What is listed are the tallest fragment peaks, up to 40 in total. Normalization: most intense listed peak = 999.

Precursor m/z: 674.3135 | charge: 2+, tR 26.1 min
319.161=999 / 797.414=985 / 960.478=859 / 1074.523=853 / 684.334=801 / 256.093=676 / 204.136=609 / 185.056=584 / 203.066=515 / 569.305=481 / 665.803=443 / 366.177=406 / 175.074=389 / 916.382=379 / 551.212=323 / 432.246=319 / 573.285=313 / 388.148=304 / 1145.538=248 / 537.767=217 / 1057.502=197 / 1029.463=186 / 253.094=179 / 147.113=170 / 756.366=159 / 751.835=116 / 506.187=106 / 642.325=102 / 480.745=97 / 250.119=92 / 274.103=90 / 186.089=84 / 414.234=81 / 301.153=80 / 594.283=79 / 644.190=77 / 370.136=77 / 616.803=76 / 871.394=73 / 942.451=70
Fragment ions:
mz,ion
147.113,y1
175.074,a2
185.056,b2-H2O
186.089,AN internal
203.066,b2
204.136,y2
253.094,DH internal
256.093,b3-H2O
274.103,b3
301.153,y3-H2O
319.161,y3
366.177,LDH internal
370.136,b4-H2O
388.148,b4
414.234,y4-H2O
432.246,y4
480.745,y8++
537.767,y9++
551.212,b5
569.305,y5
573.285,y10++
616.803,y11++
665.803,precursor-NH3++
684.334,y6
797.414,y7
916.382,b8
960.478,y8
1029.463,b9
1057.502,y9-NH3
1074.523,y9
Match: DSANYLDHIN(+0.98)GK
Match confidence: firm
Molecular formula: C57H86N16O22
Share of listed intensity explained: 91%
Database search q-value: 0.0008
Residues the ladder does not order: none

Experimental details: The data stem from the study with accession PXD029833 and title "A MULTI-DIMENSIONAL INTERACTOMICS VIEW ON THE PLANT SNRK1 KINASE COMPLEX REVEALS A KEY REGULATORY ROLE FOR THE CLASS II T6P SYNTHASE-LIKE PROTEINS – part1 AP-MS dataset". Origin (species): Arabidopsis thaliana. Cleavage enzyme: trypsin.